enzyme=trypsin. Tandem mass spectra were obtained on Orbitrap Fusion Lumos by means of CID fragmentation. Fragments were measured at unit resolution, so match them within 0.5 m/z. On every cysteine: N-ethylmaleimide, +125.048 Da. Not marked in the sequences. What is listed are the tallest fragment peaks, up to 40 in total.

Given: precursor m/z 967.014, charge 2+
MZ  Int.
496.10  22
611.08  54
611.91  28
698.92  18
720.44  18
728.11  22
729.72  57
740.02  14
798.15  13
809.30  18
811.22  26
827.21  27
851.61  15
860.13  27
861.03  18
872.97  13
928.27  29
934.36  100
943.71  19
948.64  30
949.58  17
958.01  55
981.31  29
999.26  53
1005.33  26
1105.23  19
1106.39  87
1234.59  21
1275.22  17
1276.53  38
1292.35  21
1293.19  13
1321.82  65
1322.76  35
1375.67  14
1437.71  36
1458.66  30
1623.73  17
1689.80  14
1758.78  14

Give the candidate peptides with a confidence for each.
LVVYHSQTAPLIDWYK, 99%

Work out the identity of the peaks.
496.10 is y3, 611.08 is y4, 934.36 is y7, 1005.33 is y8, 1106.39 is y9, 1234.59 is y10, 1321.82 is y11, 1458.66 is y12, 729.72 is y12++, 811.22 is y13++, 698.92 is b6, 827.21 is b7, 928.27 is b8, 999.26 is b9, 1437.71 is b13, 1623.73 is b14, 809.30 is b7-H2O, 981.31 is b9-H2O, 1758.78 is a15, 958.01 is prec-H2O++, 611.91 is y4 13C, 1322.76 is y11 13C

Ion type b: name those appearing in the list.
b6, b7, b8, b9, b13 and b14.

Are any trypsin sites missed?
No missed sites.